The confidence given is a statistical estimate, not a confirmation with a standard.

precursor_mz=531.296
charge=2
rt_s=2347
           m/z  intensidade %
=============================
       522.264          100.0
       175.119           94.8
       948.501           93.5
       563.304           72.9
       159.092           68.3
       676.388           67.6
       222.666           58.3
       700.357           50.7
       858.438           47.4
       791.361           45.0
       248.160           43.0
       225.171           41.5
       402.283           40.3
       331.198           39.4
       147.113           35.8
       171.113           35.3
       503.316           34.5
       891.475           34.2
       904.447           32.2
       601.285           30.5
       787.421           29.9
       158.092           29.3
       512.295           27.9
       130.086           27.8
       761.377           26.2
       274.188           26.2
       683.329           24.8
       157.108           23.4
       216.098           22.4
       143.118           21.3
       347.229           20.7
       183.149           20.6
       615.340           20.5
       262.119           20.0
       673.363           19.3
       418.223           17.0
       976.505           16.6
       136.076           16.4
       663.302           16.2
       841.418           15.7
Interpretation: IGSQISEVTK
Estimated probability: 99%
PTMs: none
Formula: C45H80N12O17
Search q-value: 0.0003
Protein: Nucleolar protein 56 (KK1_011536, A0A151TE52)
Position in protein: 103-112
Neutral mass: 1060.577 Da
Residues the ladder does not order: S3-Q4, S6-E7
Fragment matches:
mz,ion
130.086,y1-NH3
143.118,a2
147.113,y1
171.113,b2
248.160,y2
347.229,y3
563.304,y5
676.388,y6
787.421,y7-NH3
891.475,y8
948.501,y9
Another precursor seems to contribute: RIQNMGWR, 2+, precursor 530.78. Ions: y1 175.119, y3 418.223, b4 512.295, y5 663.302, b6 700.357, y6 791.361, y7 904.447

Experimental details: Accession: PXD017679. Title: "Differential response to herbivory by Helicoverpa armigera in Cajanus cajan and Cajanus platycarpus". Species: Cajanus cajan. Experimental condition: material: leaf. Proteins were proteolysed with trypsin. MS/MS acquired on Q Exactive HF.